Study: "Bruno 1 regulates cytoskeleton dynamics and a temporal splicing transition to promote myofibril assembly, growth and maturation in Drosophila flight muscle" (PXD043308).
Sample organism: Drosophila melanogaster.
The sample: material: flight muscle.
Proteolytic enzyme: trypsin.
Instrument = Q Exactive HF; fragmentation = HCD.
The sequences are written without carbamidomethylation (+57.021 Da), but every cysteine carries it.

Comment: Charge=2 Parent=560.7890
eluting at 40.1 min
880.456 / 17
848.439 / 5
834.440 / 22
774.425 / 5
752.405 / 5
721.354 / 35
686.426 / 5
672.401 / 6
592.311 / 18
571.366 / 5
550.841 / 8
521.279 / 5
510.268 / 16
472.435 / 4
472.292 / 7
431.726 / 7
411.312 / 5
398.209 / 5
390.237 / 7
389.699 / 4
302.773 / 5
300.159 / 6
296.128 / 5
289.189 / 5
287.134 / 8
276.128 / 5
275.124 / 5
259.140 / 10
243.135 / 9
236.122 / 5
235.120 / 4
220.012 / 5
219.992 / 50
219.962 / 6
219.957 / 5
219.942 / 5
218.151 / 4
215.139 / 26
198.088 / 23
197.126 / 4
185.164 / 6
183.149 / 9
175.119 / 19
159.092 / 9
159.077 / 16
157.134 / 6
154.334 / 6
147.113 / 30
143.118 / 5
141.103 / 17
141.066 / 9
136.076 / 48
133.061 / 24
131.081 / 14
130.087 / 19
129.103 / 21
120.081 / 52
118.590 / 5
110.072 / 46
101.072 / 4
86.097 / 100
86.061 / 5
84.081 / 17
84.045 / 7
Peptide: GTGAIEAMTAAK
Match confidence: high, 99%
Theoretical neutral mass: 1119.5594 Da
Precursor error: +3.6 ppm
Matched intensity: 42%
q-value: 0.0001
Protein: Epidermal growth factor receptor pathway substrate clone 15, isoform A (Eps-15, Q9W111)
Position in protein: 27-38
Taxon: Drosophila melanogaster
Order taken from the database: G1-T2, G3-A4
Annotation:
84.045	Imm-E-H2O
84.081	Imm-K-NH3
86.097	Imm-L/I
129.103	y1-H2O
130.087	y1-NH3
131.081	a2
141.066	b2-H2O
147.113	y1
159.077	b2
198.088	b3-H2O
218.151	y2
259.140	a4
287.134	b4
289.189	y3
390.237	y4
521.279	y5
592.311	y6
721.354	y7
834.440	y8